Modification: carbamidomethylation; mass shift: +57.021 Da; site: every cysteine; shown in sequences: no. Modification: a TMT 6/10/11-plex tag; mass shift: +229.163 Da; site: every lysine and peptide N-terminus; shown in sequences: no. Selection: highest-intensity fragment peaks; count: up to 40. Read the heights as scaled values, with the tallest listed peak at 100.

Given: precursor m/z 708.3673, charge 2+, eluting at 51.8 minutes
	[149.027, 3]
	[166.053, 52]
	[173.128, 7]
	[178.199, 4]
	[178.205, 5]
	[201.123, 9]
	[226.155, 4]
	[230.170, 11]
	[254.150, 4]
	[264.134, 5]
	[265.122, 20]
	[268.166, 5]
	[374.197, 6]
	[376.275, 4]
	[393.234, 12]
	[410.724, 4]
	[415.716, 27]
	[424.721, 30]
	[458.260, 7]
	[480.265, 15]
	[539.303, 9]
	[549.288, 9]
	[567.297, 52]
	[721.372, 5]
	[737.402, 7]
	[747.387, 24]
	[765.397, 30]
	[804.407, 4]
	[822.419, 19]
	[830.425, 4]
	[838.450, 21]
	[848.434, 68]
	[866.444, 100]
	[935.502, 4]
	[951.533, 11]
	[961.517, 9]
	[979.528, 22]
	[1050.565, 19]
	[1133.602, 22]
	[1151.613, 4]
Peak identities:
| m/z | ion |
|---|---|
| 166.053 | y1 +M[Oxidation] |
| 265.122 | y2 +V |
| 393.234 | b1 +Y |
| 480.265 | b2 +S |
| 567.297 | b3 +S |
| 765.397 | b5 +PT |
| 866.444 | b6 +T |
| 979.528 | b7 +I |
| 1050.565 | b8 +A |
| 1151.613 | b9 +T |
| 201.123 | y2-CH4SO |
| 549.288 | b3-H2O |
| 747.387 | b5-H2O |
| 848.434 | b6-H2O |
| 961.517 | b7-H2O |
| 1133.602 | b9-H2O |
| 539.303 | a3 |
| 737.402 | a5 |
| 838.450 | a6 |
| 951.533 | a7 |
| 230.170 | intact tag |
Peptide matches: {"YSSPTTIATVM[Oxidation]": "99%"}
Formula: C59[13C]4H103N12[15N]O21S
Error: -1.1 ppm
Share of listed intensity explained: 78%
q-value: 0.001
Protein: Peroxisomal bifunctional enzyme (Ehhadh, Q9DBM2)
Residues: 445-455
Order not fixed by the main ion series: P4-T5

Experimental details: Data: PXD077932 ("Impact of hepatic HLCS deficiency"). Taxon: Mus musculus. Conditions of this sample: run type: fraction series; material: liver; genotype: Hlcs floxed; time: 24 h fasted; tmt mix: eGFP-injected control and iCre-injected Hlcs liver knockout; fraction: 16. Peptides were produced with trypsin as the protease. Spectra were recorded on Orbitrap Fusion Lumos using HCD fragmentation.